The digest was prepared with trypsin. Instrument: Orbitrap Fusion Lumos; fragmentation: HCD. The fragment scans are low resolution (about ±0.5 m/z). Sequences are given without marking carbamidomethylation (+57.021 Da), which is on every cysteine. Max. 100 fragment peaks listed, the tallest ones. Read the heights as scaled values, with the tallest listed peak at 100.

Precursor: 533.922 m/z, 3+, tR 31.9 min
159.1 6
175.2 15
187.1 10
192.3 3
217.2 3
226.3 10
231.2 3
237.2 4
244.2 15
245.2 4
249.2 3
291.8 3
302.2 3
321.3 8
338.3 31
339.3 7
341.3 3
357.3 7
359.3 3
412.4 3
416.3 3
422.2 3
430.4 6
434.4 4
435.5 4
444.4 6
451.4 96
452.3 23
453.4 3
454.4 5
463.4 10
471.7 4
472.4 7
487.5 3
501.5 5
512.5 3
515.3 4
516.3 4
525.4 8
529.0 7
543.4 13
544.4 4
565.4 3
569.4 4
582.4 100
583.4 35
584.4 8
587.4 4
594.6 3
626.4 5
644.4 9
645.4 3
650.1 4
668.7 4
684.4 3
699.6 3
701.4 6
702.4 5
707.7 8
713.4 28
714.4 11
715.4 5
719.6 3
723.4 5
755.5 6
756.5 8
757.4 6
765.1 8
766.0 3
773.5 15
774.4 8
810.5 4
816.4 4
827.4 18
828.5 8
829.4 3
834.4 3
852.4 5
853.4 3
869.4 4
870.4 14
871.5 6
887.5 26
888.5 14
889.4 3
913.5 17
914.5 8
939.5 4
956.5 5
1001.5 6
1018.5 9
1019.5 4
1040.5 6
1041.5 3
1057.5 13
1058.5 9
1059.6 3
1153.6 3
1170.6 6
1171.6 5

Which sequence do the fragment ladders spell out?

In neutral form, the 3+ precursor at m/z 533.922 has a mass of 1598.744 Da.

y series, read from the C-terminus, beginning at water plus a proton (19.018):
y1 175.2: +156.2 = R
y2 338.3: +163.1 = Y
y3 451.4: +113.1 = L/I
y4 582.4: +131.0 = M
y5 713.4: +131.0 = M
y6 827.4: +114.0 = N
y7 956.5: +129.1 = E
y8 1057.5: +101.0 = T
y9 1170.6: +113.1 = L/I
Whole peptide (MH+) minus the last y ion: 429.2 = a stretch of undetermined residues

b series, read from the N-terminus, starting from a proton (1.007):
b(n) 187.1: +186.1 = tentatively W, or A + D, or E + G, or S + V, order unknown
b(n) 302.2: +115.1 = D
b(n) 430.4: +128.2 = K/Q
b(n) 543.4: +113.0 = L/I
b(n) 644.4: +101.0 = T
b(n) 773.5: +129.1 = E
b(n) 887.5: +114.0 = N
b(n) 1018.5: +131.0 = M

That gives (186.1 Da)D(K/Q)LTENMMLYR; these steps do not settle the rest. I and L are not distinguished.

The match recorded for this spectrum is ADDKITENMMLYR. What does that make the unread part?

Gap 186.1 -> AD (186.064)
Calculated mass 1598.743 Da; observed 1598.744 Da.

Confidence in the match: 99%
What each peak is: 175.2 [y1] | 338.3 [y2] | 451.4 [y3] | 226.3 [y3(2+)] | 582.4 [y4] | 713.4 [y5] | 827.4 [y6] | 956.5 [y7] | 1057.5 [y8] | 1170.6 [y9] | 765.1 [y12(2+)] | 187.1 [b2] | 302.2 [b3] | 430.4 [b4] | 543.4 [b5] | 644.4 [b6] | 773.5 [b7] | 887.5 [b8] | 1018.5 [b9] | 321.3 [y2-17] | 434.4 [y3-17] | 565.4 [y4-17] | 525.4 [b5-18] | 626.4 [b6-18] | 869.4 [b8-18] | 870.4 [b8-17] | 159.1 [a2] | 452.3 [y3 iso1] | 544.4 [b5 iso1] | 583.4 [y4 iso1] | 645.4 [b6 iso1] | 714.4 [y5 iso1] | 774.4 [b7 iso1] | 828.5 [y6 iso1] | 871.5 [b8-17 iso1] | 888.5 [b8 iso1] | 1019.5 [b9 iso1] | 1058.5 [y8 iso1] | 1171.6 [y9 iso1]